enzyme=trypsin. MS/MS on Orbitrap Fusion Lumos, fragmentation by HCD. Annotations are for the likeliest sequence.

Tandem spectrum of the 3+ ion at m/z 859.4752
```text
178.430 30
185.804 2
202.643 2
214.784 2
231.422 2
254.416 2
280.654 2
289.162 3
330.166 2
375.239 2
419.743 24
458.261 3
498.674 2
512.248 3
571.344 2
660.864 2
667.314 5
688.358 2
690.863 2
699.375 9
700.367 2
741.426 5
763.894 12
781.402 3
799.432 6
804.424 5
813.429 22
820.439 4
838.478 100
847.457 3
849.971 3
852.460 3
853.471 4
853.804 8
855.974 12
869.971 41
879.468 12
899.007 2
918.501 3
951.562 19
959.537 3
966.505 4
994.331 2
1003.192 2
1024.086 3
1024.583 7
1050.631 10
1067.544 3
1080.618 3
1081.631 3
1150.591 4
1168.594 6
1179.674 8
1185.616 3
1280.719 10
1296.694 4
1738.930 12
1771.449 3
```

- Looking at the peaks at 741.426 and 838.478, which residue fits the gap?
  Peak-to-peak difference 97.052; matches proline (P), residue mass 97.053.

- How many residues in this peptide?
  Residues: 24.

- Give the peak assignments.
  y2 = 289.162 | y6 = 741.426 | y7 = 838.478 | y7++ = 419.743 | y8 = 951.562 | y9 = 1050.631 | y10 = 1179.674 | y11 = 1280.719 | y16++ = 899.007 | y18++ = 1024.086 | y19++ = 1080.618 | b7 = 667.314 | b9 = 879.468 | b10 = 966.505 | b11 = 1067.544 | b12 = 1168.594 | b13 = 1296.694 | b14++ = 699.375 | b15++ = 763.894 | b16++ = 813.429 | b17 = 1738.930 | b17++ = 869.971 | b18++ = 918.501 | b6-H2O = 512.248 | b12-H2O = 1150.591 | b14-NH3++ = 690.863 | b16-H2O++ = 804.424 | p-H2O+++ = 853.471 | p-NH3+++ = 853.804 | TEV internal = 330.166 | KTEV internal = 458.261 | y18++ M+1 = 1024.583

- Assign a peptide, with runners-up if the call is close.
  SGGNTLHLVSTTKTEVIPPLIENR
Est. probability: 0.99
Alternative assignments: none

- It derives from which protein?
  Apolipoprotein B-100 (APOB, P04114), residues 937 to 960.

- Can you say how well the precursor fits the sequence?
  The calculated m/z equals 859.4729; accordingly, the error equals +2.6 ppm.